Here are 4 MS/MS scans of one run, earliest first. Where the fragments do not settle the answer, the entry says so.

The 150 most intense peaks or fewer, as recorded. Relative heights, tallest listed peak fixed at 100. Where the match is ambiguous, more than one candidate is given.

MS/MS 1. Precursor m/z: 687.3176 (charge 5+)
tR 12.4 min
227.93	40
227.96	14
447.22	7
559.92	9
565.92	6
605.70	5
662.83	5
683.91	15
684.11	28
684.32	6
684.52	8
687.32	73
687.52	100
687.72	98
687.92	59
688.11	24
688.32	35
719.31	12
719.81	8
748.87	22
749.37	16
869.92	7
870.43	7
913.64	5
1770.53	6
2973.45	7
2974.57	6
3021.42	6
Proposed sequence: no peptide assigned
Measured neutral mass: 3431.552 Da

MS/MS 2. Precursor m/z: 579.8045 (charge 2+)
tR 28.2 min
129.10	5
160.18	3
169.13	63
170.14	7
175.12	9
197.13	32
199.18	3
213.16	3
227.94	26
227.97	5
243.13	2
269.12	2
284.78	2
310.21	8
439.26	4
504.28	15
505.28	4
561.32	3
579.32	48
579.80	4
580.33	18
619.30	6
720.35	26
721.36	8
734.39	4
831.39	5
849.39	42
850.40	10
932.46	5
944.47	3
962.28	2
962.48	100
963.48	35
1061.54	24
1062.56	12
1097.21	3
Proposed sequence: no peptide assigned
Measured neutral mass: 1157.594 Da

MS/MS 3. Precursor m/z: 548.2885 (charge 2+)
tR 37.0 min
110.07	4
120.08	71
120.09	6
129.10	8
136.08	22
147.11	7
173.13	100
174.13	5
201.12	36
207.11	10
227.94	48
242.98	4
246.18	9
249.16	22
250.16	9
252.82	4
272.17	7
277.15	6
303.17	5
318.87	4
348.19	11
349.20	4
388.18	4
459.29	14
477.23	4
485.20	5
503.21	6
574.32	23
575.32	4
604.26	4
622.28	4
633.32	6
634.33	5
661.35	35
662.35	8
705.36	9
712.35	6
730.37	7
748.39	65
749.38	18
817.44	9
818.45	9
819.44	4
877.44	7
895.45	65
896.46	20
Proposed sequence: no peptide assigned
Measured neutral mass: 1094.562 Da

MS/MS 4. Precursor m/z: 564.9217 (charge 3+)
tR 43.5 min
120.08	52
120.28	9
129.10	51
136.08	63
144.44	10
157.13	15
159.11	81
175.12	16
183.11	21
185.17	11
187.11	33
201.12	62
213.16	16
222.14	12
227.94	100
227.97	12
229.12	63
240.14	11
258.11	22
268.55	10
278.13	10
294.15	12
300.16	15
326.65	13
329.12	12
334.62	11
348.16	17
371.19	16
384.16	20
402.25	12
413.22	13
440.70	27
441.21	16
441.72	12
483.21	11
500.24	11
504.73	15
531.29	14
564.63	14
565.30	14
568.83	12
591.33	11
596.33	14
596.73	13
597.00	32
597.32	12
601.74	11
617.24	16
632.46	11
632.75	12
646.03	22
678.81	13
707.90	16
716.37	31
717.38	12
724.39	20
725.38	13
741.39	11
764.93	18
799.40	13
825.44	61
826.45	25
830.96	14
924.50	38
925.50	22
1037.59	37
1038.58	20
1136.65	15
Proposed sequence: no peptide assigned
Measured neutral mass: 1691.743 Da

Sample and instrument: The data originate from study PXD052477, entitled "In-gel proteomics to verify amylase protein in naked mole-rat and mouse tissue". Species in the dataset: Mus musculus and Heterocephalus glaber. Peptides were produced with trypsin as the protease. Mass spectrometer: Orbitrap Exploris 480. Fragmentation method: HCD.